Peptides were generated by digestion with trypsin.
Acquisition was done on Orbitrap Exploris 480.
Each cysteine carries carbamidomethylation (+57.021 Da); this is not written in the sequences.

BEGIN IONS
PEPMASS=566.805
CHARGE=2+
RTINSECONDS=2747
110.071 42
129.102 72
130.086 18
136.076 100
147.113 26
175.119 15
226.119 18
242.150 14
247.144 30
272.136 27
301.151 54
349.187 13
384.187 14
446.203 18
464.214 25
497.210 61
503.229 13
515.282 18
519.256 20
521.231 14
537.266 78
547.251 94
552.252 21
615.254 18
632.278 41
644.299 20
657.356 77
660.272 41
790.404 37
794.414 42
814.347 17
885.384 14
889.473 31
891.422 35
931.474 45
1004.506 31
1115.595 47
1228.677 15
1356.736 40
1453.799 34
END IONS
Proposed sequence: KLNDLCIEK - probable
Modified residues: only the fixed ones; Molecular formula: C48H85N13O16S; Bond coverage: 3 of 8; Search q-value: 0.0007; Order not fixed by the main ion series: N3-E8
Explained peaks: 129.102 -> y1-H2O, 130.086 -> y1-NH3, 147.113 -> y1, 891.422 -> y7, 1004.506 -> y8